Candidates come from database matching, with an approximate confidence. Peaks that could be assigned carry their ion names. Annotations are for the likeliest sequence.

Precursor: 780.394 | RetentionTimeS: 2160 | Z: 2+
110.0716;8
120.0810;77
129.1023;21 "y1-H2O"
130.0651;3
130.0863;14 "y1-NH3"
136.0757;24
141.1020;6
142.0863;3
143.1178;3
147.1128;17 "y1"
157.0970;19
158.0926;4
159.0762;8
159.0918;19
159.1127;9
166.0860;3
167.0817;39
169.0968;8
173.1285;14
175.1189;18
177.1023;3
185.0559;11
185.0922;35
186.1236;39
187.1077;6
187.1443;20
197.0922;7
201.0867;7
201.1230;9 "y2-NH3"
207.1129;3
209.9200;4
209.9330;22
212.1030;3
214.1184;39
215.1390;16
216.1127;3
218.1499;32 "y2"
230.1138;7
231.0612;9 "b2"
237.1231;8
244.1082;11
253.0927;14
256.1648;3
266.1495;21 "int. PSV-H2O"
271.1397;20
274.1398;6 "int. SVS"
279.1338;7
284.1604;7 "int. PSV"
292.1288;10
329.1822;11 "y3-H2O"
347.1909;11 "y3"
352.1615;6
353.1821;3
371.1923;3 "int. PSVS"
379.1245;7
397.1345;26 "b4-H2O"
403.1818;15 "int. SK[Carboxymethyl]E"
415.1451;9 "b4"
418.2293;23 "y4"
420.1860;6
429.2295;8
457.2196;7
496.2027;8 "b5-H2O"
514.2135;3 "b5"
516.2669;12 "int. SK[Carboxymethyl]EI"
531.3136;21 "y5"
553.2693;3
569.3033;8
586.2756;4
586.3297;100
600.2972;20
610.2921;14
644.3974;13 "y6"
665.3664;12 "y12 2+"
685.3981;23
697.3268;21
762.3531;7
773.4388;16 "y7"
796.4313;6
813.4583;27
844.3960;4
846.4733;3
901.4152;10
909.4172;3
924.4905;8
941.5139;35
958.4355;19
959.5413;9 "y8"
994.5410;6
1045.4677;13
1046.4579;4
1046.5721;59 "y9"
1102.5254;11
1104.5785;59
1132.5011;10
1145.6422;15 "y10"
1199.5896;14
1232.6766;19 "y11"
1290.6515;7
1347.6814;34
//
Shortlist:
  DDPSVSK[Carboxymethyl]EILAEAK [favoured, 75%]

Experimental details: Organisms in this study: Caenorhabditis elegans and Homo sapiens. Sample details: strain: HEK293; material: cells; extract: anti-HA immunoprecipitate; method: Q Exactive HF, HCD. The proteins were cleaved with trypsin. Tandem mass spectra were obtained by HCD.